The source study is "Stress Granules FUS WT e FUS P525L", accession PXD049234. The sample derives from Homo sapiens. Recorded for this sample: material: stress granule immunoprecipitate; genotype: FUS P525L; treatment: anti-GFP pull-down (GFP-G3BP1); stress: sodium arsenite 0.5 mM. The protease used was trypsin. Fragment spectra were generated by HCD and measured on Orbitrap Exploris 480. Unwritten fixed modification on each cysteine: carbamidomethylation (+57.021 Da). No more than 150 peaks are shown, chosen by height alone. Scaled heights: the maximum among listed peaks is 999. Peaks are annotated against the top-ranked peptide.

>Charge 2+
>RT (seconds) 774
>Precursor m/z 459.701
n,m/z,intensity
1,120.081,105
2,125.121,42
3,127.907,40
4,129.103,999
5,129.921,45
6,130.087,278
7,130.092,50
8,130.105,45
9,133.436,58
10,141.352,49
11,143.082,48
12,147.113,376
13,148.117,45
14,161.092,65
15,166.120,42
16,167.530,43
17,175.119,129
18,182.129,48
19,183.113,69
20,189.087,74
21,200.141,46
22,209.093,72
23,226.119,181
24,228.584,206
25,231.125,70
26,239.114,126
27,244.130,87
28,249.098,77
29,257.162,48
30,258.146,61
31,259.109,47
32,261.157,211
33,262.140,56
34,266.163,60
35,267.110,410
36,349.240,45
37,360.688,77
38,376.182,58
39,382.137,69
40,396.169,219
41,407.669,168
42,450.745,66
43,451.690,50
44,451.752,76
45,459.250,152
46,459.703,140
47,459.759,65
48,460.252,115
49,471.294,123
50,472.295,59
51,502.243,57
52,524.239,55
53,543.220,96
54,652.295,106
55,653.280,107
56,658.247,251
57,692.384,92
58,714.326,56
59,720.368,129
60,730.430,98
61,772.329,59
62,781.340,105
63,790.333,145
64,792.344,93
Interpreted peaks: {"129.103": "y1-H2O+", "267.110": "b2+", "147.113": "y1+", "130.087": "y1-NH3+", "658.247": "b5+", "396.169": "b3-H2O+", "261.157": "y2+", "459.703": "prec++", "239.114": "a2+", "652.295": "y5+", "781.340": "y6+", "120.081": "imm(F)", "543.220": "b4+", "244.130": "y2-NH3+", "249.098": "b2-H2O+", "376.182": "y3+", "148.117": "y1+ isotope"}
Candidates:
1. HEFEDNK 0.99
Mods: none | Formula: C39H55N11O15 | Matched intensity: 50% | Cleavages seen: 5 of 6 | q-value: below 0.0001 | Precursor neutral mass: 917.387 Da